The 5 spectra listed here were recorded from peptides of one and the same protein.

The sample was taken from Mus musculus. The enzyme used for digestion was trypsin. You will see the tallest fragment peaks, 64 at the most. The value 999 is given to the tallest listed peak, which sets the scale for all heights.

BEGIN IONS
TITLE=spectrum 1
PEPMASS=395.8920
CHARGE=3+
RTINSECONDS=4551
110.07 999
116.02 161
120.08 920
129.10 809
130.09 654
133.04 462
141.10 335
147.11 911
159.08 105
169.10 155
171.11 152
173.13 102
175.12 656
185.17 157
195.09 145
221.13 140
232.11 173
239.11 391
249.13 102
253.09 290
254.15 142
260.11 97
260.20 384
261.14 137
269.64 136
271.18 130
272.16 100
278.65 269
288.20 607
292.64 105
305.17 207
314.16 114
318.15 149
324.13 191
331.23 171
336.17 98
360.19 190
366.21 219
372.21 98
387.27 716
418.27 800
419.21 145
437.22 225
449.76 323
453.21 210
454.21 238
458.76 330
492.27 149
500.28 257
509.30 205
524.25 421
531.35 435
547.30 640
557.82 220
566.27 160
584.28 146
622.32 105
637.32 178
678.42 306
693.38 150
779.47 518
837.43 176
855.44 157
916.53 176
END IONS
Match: APTHTFLSALK (prob. 99%)
Interpreted peaks: 147.11 y1 +K; 260.20 y2 +L; 331.23 y3 +A; 418.27 y4 +S; 531.35 y5 +L; 678.42 y6 +F; 779.47 y7 +T; 916.53 y8 +H; 458.76 y8^2; 557.82 y10^2 +PT; 169.10 b2 +AP; 855.44 b8; 129.10 y1-H2O; 130.09 y1-NH3; 449.76 y8-H2O^2; 500.28 y9-H2O^2; 837.43 b8-H2O; 141.10 a2; 159.08 internal SA; 239.11 internal TH; 254.15 internal LSA-H2O; 272.16 internal LSA; 336.17 internal PTH; 437.22 internal PTHT; 584.28 internal PTHTF; 110.07 immonium H; 120.08 immonium F

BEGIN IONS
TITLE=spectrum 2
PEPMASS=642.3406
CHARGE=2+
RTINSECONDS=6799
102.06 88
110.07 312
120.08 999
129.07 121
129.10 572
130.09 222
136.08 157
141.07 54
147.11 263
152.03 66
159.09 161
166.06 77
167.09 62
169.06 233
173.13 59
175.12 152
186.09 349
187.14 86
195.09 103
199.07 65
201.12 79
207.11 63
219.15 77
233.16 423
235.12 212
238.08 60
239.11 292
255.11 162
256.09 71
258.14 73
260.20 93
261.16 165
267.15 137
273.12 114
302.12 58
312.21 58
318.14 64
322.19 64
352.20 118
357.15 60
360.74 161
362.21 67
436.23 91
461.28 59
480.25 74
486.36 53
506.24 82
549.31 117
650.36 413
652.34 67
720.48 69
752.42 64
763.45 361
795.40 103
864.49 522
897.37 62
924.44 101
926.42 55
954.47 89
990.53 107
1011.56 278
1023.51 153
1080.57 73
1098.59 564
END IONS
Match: GQSFTITLNFR (prob. 99%)
Interpreted peaks: 175.12 y1 +R; 322.19 y2 +F; 436.23 y3 +N; 549.31 y4 +L; 650.36 y5 +T; 763.45 y6 +I; 864.49 y7 +T; 1011.56 y8 +F; 1098.59 y9 +S; 186.09 b2 +GQ; 273.12 b3 +S; 169.06 b2-NH3; 255.11 b3-H2O; 256.09 b3-NH3; 362.21 internal FTI; 120.08 immonium F

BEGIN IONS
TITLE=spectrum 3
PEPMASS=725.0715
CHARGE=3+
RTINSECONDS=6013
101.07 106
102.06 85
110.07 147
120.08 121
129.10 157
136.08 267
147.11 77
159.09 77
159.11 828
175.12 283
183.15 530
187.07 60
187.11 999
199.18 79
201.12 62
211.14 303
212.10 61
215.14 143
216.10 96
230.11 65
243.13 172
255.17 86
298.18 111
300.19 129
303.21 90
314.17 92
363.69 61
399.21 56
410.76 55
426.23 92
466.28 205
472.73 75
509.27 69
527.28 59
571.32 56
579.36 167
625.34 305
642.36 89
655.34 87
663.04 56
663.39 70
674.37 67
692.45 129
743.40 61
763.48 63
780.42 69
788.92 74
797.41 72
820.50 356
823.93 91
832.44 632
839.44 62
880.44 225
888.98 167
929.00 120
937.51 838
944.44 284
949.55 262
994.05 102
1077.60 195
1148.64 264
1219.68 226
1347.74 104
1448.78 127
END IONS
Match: SVLPISQTQAAQEGALLYKR (prob. 99%)
Interpreted peaks: 175.12 y1 +R; 303.21 y2 +K; 466.28 y3 +Y; 579.36 y4 +L; 692.45 y5 +L; 763.48 y6 +A; 820.50 y7 +G; 410.76 y7^2; 949.55 y8 +E; 1077.60 y9 +Q; 1148.64 y10 +A; 1219.68 y11 +A; 1347.74 y12 +Q; 674.37 y12^2; 1448.78 y13 +T; 788.92 y14^2 +Q; 832.44 y15^2 +S; 888.98 y16^2 +I; 937.51 y17^2 +P; 625.34 y17^3; 994.05 y18^2 +L; 663.04 y18^3; 187.11 b2 +SV; 300.19 b3 +L; 780.42 y14-NH3^2; 823.93 y15-NH3^2; 929.00 y17-NH3^2; 159.11 a2; 183.15 internal LP-CO; 187.07 internal EG; 201.12 internal IS; 211.14 internal LP; 212.10 internal QT-H2O; 216.10 internal SQ; 230.11 internal QT; 298.18 internal PIS; 426.23 internal PISQ; 527.28 internal PISQT; 655.34 internal PISQTQ; 101.07 immonium Q; 102.06 immonium E; 136.08 immonium Y

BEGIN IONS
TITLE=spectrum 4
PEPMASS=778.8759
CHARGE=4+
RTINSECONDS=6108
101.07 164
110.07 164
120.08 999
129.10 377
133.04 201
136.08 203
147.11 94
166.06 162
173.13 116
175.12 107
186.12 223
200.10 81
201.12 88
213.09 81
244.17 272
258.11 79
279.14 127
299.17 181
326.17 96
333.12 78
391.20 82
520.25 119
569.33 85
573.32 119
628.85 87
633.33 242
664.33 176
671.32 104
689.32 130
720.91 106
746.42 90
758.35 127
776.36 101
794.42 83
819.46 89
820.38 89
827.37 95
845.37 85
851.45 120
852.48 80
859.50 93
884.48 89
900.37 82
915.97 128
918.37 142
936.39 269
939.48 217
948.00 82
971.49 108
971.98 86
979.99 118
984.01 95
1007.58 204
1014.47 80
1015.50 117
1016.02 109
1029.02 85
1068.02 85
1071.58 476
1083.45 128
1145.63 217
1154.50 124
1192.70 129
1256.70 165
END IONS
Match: YSHTSLSC(cam)FAQENM(ox)AIGKPDLIIEM(ox)PK (prob. 99%)
Interpreted peaks: 147.11 y1 +K; 244.17 y2 +P; 391.20 y3 +M(ox); 520.25 y4 +E; 633.33 y5 +I; 746.42 y6 +I; 859.50 y7 +L; 1071.58 y9 +PD; 1256.70 y11 +GK; 628.85 y11^2; 720.91 y13^2 +AI; 794.42 y14^2 +M(ox); 851.45 y15^2 +N; 915.97 y16^2 +E; 979.99 y17^2 +Q; 1015.50 y18^2 +A; 689.32 b6; 776.36 b7 +S; 936.39 b8 +C(cam); 1083.45 b9 +F; 1154.50 b10 +A; 129.10 y1-H2O; 569.33 y5-CH4SO; 1007.58 y9-CH4SO; 948.00 y17-CH4SO^2; 971.49 y17-NH3^2; 671.32 b6-H2O; 758.35 b7-H2O; 918.37 b8-H2O; 173.13 internal SL-CO; 186.12 internal GK; 200.10 internal AQ; 201.12 internal SL; 213.09 internal PD; 258.11 internal QE; 326.17 internal PDL; 333.12 internal NM(ox)A; 101.07 immonium Q; 110.07 immonium H; 120.08 immonium F; 133.04 immonium C(cam); 136.08 immonium Y

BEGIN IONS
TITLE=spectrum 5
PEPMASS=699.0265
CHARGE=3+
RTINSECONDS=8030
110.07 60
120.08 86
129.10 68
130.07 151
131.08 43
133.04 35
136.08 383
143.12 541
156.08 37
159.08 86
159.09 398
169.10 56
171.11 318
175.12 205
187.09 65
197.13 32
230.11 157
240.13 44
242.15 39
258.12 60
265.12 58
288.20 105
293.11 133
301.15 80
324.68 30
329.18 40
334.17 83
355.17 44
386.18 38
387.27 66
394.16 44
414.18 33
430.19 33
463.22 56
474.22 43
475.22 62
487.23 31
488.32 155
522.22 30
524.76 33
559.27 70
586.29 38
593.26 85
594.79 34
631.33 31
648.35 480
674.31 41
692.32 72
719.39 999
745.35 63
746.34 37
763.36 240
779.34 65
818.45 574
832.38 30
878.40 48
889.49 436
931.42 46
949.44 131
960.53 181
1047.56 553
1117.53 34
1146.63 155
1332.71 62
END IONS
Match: AVYETQAWVSAAVAC(cam)TVLR (prob. 99%)
Interpreted peaks: 175.12 y1 +R; 288.20 y2 +L; 387.27 y3 +V; 488.32 y4 +T; 648.35 y5 +C(cam); 324.68 y5^2; 719.39 y6 +A; 818.45 y7 +V; 889.49 y8 +A; 960.53 y9 +A; 1047.56 y10 +S; 1146.63 y11 +V; 1332.71 y12 +W; 171.11 b2 +AV; 334.17 b3 +Y; 463.22 b4 +E; 692.32 b6 +TQ; 763.36 b7 +A; 949.44 b8 +W; 631.33 y5-NH3; 674.31 b6-H2O; 745.35 b7-H2O; 746.34 b7-NH3; 1117.53 b10-H2O; 143.12 a2; 131.08 internal SA-CO; 159.08 internal SA; 230.11 internal TQ; 242.15 internal AAV; 258.12 internal AW; 265.12 internal YE-CO; 293.11 internal YE; 301.15 internal TQA; 386.18 internal QAW; 394.16 internal YET; 430.19 internal ETQA; 487.23 internal TQAW; 522.22 internal YETQ; 133.04 immonium C(cam); 136.08 immonium Y; 159.09 immonium W

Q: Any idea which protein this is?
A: Protein 4.2 (Epb42, P49222).

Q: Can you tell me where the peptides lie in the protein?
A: GQSFTITLNFR (36-46), APTHTFLSALK (47-57), SVLPISQTQAAQEGALLYKR (226-245), AVYETQAWVSAAVACTVLR (262-280), YSHTSLSCFAQENMAIGKPDLIIEMPK (570-596).

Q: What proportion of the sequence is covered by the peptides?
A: That is 88 of 691 residues, so 13%.